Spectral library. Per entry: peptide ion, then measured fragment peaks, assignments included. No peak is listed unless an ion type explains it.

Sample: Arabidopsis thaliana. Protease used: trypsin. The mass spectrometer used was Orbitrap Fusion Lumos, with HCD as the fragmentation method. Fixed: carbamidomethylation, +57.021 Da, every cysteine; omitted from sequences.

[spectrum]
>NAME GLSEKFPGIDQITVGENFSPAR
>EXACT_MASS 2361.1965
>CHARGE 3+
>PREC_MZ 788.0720
#1 (171.113; 11) b2
#2 (173.129; 9) internal LS-CO
#3 (175.119; 8) y1
#4 (201.124; 5) internal LS
#5 (240.135; 6) b3-H2O
#6 (244.093; 12) internal DQ
#7 (258.146; 6) b3
#8 (326.182; 10) y3-NH3
#9 (343.209; 16) y3
#10 (357.177; 4) internal IDQ
#11 (369.177; 5) b4-H2O
#12 (383.194; 10) internal PGID
#13 (387.190; 3) b4
#14 (430.242; 17) y4
#15 (492.246; 4) internal SEKF
#16 (511.253; 9) internal PGIDQ
#17 (513.768; 3) b10-H2O²⁺
#18 (515.284; 5) b5
#19 (522.773; 4) b10²⁺
#20 (577.311; 10) y5
#21 (577.796; 3) b11-H2O²⁺
#22 (586.802; 4) b11²⁺
#23 (624.335; 4) internal PGIDQI
#24 (644.343; 6) b6-H2O
#25 (662.352; 24) b6
#26 (691.354; 20) y6
#27 (759.405; 5) b7
#28 (816.426; 7) b8
#29 (820.397; 15) y7
#30 (859.409; 4) y8-H2O
#31 (860.396; 7) y8-NH3
#32 (877.417; 100) y8
#33 (915.457; 3) y17-H2O²⁺
#34 (929.509; 16) b9
#35 (976.485; 35) y9
#36 (1044.536; 13) b10
#37 (1060.512; 5) y10-NH3
#38 (1077.532; 63) y10
#39 (1172.594; 18) b11
#40 (1190.615; 10) y11
Certainty: 99%